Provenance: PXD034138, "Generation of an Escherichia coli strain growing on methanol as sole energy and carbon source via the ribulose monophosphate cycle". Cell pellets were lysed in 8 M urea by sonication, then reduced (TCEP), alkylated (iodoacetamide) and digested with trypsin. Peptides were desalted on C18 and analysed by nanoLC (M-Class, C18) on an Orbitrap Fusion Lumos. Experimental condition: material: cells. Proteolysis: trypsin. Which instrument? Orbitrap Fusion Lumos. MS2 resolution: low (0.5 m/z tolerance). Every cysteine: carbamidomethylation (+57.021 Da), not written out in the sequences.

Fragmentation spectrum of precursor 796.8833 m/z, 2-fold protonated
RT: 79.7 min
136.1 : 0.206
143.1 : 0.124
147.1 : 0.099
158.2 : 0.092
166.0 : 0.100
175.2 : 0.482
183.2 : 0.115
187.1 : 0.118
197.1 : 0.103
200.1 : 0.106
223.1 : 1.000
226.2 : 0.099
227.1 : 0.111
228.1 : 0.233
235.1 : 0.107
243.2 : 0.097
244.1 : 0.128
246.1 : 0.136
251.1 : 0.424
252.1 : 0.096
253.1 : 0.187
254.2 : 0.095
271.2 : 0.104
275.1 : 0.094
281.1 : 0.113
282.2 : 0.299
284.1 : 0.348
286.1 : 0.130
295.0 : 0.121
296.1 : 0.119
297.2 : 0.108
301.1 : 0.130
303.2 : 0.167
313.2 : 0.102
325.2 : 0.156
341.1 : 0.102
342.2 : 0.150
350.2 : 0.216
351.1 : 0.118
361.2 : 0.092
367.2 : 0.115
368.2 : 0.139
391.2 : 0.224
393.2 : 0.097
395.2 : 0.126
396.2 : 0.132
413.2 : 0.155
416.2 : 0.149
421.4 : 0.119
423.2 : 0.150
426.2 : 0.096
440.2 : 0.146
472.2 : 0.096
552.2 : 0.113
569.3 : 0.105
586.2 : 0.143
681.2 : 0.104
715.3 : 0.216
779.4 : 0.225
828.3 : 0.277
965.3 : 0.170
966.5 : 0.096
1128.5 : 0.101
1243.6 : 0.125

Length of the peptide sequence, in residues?
Peptide length = 12 residues.

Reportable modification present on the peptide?
The answer is no.

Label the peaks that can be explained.
136.1 = Imm-Y, 158.2 = y1-NH3, 175.2 = y1, 223.1 = a2, 251.1 = b2, 286.1 = y2-NH3, 303.2 = y2, 350.2 = b3, 423.2 = y3-NH3, 440.2 = y3, 569.3 = y4-H2O, 715.3 = y5, 828.3 = y6, 965.3 = y7, 966.5 = y7 isotope, 1128.5 = y8, 1243.6 = y9

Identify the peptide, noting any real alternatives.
{"SYVDYHIQFHQR": 0.99}

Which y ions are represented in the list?
y1, y2, y3, y5, y6, y7, y8 and y9.

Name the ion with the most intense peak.
m/z 223.1 is due to a2, that is, the first 2 residues (SY), charge 1+, minus CO.